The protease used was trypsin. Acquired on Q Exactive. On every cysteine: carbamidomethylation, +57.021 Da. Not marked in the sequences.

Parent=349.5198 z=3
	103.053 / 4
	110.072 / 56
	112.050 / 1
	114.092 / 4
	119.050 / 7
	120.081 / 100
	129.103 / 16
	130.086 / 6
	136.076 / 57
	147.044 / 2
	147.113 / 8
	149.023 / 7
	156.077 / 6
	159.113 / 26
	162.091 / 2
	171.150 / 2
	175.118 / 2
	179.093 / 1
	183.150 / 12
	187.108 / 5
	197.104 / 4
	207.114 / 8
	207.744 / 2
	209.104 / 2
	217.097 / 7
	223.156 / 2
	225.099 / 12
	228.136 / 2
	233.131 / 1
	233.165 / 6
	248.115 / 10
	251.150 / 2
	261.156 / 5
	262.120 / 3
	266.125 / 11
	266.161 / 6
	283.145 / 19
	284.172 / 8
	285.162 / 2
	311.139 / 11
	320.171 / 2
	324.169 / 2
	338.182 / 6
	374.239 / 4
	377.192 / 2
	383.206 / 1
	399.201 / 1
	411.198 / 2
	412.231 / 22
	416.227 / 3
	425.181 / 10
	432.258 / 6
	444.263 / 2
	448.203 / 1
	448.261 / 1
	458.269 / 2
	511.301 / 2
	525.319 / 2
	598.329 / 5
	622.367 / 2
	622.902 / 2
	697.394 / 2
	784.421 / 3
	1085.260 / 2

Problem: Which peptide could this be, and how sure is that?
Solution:
* YFNPIGAHK - 99%

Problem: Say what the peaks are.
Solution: 120.081 [immonium F], 136.076 [immonium Y], 110.072 [immonium H], 412.231 [y4+], 283.145 [a2+], 129.103 [y1-H2O+], 311.139 [b2+], 266.125 [GAH internal], 425.181 [b3+], 284.172 [y2+], 147.113 [y1+], 338.182 [y3-NH3+], 130.086 [y1-NH3+], 266.161 [y2-H2O+], 262.120 [FN internal], 525.319 [y5+], 209.104 [AH internal], 622.367 [y6+]

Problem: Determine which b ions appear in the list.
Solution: b2 and b3.

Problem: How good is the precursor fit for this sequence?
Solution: By calculation the m/z is 349.5188, which means an error of +2.9 ppm.

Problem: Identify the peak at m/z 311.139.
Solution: The identity of the m/z 311.139 peak is b2+: the first 2 residues (YF), charge 1+.

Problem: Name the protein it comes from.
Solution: UDP-glucose 4-epimerase (galE, S5ZXG7, Treponema pedis), residues 178 to 186.